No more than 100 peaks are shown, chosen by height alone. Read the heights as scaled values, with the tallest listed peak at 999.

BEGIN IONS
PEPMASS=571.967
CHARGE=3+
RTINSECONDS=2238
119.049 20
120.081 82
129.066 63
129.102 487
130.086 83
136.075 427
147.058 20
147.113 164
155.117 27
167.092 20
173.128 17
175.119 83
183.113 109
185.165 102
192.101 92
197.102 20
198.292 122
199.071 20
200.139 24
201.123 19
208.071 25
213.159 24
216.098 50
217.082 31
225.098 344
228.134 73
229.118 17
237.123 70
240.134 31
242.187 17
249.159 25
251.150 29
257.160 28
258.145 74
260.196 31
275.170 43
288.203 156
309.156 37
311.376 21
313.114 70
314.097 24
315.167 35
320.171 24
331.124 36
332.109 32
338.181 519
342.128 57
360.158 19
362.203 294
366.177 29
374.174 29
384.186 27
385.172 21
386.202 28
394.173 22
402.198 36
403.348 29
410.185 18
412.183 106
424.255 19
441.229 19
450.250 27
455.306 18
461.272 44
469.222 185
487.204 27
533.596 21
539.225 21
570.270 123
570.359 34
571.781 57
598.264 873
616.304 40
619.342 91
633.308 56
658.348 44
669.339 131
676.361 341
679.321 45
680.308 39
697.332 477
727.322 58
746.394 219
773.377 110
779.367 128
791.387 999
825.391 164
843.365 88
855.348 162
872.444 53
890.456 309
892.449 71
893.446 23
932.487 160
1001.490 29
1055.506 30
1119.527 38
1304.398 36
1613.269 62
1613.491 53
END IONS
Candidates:
  KADAPEDIKIDEEIK [0.90]
Chemical formula: C74H124N18O28
Theoretical neutral mass: 1712.8832 Da
Share of listed intensity explained: 13%
Cleavages seen: 8 of 14
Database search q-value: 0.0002
From protein: Putative p30 dbc protein (G4VSY1)
Location: 446-460
Organism: Schistosoma mansoni
Residues whose order the peaks leave open: K1-A2, P5-D7, I8-K9, D11-E13
Peak labels:
y1-H2O	129.102
y6	746.394
y1	147.113
b2-NH3	183.113
y1-NH3	130.086
b7	727.322
y5	633.308
b3	315.167
y2	260.196
b4	386.202
b2	200.139
y2-H2O	242.187

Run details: Species of origin: Schistosoma mansoni. Recorded for this sample: material: esophageal fragment of adult worm; time: adult, 45 days after mouse infection. Digestion was done with trypsin. Recorded on Q Exactive HF.